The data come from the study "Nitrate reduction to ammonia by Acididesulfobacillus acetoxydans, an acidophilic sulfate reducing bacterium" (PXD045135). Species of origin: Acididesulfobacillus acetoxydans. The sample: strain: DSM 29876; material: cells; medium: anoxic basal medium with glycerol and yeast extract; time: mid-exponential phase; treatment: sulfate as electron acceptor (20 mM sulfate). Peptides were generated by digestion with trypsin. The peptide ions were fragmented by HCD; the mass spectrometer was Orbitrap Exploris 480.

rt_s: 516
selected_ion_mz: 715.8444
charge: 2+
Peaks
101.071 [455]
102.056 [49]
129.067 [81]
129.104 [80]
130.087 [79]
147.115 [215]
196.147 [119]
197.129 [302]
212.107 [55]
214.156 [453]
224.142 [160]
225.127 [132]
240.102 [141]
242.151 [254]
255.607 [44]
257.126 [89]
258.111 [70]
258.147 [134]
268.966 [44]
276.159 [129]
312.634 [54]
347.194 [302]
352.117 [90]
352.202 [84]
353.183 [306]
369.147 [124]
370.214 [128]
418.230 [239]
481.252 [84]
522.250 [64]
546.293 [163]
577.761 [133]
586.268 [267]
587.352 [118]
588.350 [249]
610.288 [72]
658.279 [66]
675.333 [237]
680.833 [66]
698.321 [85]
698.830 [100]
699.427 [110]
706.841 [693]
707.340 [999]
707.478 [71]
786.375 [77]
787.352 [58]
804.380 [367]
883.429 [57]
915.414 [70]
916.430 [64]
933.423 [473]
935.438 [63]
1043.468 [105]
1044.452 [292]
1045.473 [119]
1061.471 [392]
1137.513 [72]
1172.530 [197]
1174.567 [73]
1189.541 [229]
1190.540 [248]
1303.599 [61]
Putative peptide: QLQQEEEQAAEK
Confidence: 99%
Molecular formula: C58H95N17O25 | Monoisotopic mass: 1429.6685 Da | Precursor mass error: +4.0 ppm | Explained intensity: 78% | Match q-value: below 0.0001 | Protein: AMP-dependent synthetase/ligase (DEACI_1579, A0A8S0WP26) | Neutral mass: 1429.674 Da | Residues whose order the peaks leave open: Q1-L2
Fragment assignments: precursor-17(2+) (707.340), precursor-18(2+) (706.841), y8 (933.423), a1 (101.071), a2 (214.156), y9 (1061.471), y7 (804.380), b3-17 (353.183), y3 (347.194), y9-17 (1044.452), y10-18(2+) (586.268), b2 (242.151), y10 iso1 (1190.540), y4 (418.230), y6 (675.333), y10 (1189.541), y1 (147.115), y10-17 (1172.530), y5 (546.293), b2-18 (224.142), internal QE-18 (240.102), y2-18 (258.147), b2-17 (225.127), y2 (276.159), b3 (370.214), y9-18 (1043.468), internal QQ (257.126), b3-18 (352.202), b4-17 (481.252), y1-18 (129.104), y1-17 (130.087), y7-18 (786.375), b10-18 (1137.513), b5-17 (610.288), y8-18 (915.414), internal QE (258.111), y7-17 (787.352), Imm-E (102.056)